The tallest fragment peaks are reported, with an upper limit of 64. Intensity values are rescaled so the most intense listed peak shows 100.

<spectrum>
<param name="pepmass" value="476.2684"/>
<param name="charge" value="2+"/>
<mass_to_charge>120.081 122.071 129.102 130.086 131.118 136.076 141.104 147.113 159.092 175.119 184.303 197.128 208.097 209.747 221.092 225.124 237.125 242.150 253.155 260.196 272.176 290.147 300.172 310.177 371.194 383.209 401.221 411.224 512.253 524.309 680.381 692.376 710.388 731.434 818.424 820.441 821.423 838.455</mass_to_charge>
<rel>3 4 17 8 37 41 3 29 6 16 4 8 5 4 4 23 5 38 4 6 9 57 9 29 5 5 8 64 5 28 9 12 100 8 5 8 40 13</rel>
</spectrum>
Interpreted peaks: y1 +K (147.113), y2 +Y (310.177), y3 +T (411.224), y4 +L (524.309), y5 +W (710.388), y6 +Q (838.455), b2 +LQ (242.150), y1-H2O (129.102), y1-NH3 (130.086), y5-H2O (692.376), y6-H2O (820.441), y6-NH3 (821.423), b2-NH3 (225.124), int(WL-CO) (272.176), int(WL) (300.172), int(WLT-H2O) (383.209), int(WLT) (401.221), imm Y (136.076), imm W (159.092)
First choice: LQWLTYK - 0.99
Formula: C47H70N10O11
Intensity explained: 72%
Cleavages seen: 6 of 6
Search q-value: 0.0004
Neutral mass: 950.522 Da
Order not fixed by the main ion series: none

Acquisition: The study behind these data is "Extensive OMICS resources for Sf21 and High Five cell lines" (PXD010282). Organisms in this study: Spodoptera frugiperda and Trichoplusia ni. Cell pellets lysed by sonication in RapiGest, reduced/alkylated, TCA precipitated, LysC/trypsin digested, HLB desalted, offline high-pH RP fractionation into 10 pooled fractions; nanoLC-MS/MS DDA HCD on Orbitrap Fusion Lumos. Recorded for this sample: strain: High Five; material: cells; extract: tryptic peptides, high pH reversed-phase prefractionated; method: MaxQuant Andromeda peak list, HCD FTMS. The proteins underwent trypsin digestion. The software merged each recognised isotope cluster into one peak at charge 1.